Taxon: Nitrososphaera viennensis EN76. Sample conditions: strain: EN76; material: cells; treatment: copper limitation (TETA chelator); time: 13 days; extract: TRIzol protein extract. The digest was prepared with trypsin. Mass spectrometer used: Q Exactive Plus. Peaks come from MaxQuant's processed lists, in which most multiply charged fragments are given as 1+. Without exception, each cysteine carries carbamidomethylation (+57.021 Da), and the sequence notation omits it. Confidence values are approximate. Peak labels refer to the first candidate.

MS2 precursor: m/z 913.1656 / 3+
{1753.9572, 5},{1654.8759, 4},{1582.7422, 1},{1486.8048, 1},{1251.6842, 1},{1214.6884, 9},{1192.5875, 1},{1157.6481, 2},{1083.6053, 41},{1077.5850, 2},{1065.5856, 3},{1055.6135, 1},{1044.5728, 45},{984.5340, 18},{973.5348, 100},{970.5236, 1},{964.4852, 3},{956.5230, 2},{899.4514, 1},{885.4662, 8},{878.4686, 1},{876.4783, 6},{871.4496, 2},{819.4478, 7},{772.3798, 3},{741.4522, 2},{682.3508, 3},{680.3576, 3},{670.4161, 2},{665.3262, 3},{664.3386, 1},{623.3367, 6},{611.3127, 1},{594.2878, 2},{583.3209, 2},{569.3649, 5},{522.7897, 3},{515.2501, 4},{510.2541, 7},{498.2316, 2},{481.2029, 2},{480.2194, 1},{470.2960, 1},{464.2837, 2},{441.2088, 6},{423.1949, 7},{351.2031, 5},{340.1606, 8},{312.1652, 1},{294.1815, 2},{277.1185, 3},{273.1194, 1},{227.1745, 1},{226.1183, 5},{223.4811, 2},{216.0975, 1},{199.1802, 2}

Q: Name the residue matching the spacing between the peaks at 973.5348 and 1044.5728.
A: Observed difference: 71.0380. Matching residue: alanine (A). Residue mass: 71.0371.

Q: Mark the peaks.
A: int NT = 216.0975, int PAG = 226.1183, int GNT = 273.1194, int EF = 277.1185, y2 = 294.1815, int PAGN = 340.1606, int PGPV = 351.2031, int PAGNT = 441.2088, int PGPVL = 464.2837, int KEIV = 470.2960, int PAGNTG = 498.2316, y4 = 510.2541, b6 = 515.2501, y10(2+) = 522.7897, y5 = 623.3367, b8 = 772.3798, y7 = 819.4478, y8 = 876.4783, b9 = 885.4662, y9-17 = 956.5230, y9 = 973.5348, b10 = 984.5340, y10 = 1044.5728, a11 = 1055.6135, b11-18 = 1065.5856, b11 = 1083.6053, y11 = 1157.6481, y12 = 1214.6884, b13 = 1251.6842, y15 = 1486.8048, y17 = 1654.8759, y18 = 1753.9572

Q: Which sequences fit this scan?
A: GGDIATKEIVVPAGNTGIAPGPVLSEFK
How sure: 99%

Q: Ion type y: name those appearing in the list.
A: y2, y4, y5, y7, y8, y9, y10, y11, y12, y15, y17 and y18.

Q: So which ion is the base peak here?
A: m/z 973.5348 corresponds to y9, i.e. the last 9 residues (PGPVLSEFK), charge 1+.

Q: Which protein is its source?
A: Large ribosomal subunit protein uL10 (rpl10p, A0A060HH77), residues 119 to 146.